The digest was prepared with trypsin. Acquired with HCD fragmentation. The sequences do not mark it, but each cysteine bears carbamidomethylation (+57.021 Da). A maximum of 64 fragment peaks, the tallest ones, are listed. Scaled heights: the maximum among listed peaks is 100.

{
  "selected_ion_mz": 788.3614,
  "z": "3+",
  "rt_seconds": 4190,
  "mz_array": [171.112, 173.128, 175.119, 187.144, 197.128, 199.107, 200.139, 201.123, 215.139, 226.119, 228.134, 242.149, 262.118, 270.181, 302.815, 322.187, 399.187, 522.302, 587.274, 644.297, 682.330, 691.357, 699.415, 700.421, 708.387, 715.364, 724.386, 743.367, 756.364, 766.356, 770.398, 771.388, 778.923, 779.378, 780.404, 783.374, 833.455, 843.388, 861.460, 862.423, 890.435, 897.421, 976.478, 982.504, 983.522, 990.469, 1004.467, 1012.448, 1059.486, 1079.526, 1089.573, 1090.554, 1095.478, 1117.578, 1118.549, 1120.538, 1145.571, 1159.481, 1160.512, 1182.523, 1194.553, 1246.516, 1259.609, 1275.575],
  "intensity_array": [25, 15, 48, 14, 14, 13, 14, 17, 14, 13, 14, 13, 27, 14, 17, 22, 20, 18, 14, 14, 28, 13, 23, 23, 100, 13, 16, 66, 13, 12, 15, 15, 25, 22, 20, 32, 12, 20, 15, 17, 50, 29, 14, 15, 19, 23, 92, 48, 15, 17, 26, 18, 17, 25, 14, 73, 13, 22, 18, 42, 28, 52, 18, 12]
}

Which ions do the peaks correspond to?
175.12 y1, 322.19 y2, 522.30 y4, 682.33 y5, 783.37 y6, 897.42 y7, 1012.45 y8, 1159.48 y9, 1246.52 y10, 587.27 b5, 644.30 b6, 743.37 b7, 890.44 b8, 1004.47 b9, 766.36 y6-NH3, 1095.48 y9-CH4SO, 1182.52 y10-CH4SO, 976.48 a9

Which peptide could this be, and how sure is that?
- SVREDGVFNISM[Oxidation]DNTCSLFR	99%

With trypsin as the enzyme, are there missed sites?
The chain stayed uncut after R3, which makes 1.

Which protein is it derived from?
GMP synthase [glutamine-hydrolyzing] (Gmps, Q3THK7), residues 122 to 141.

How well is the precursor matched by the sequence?
The calculated m/z is 788.3633, so the error is -2.5 ppm.

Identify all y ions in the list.
y1, y2, y4, y5, y6, y7, y8, y9 and y10.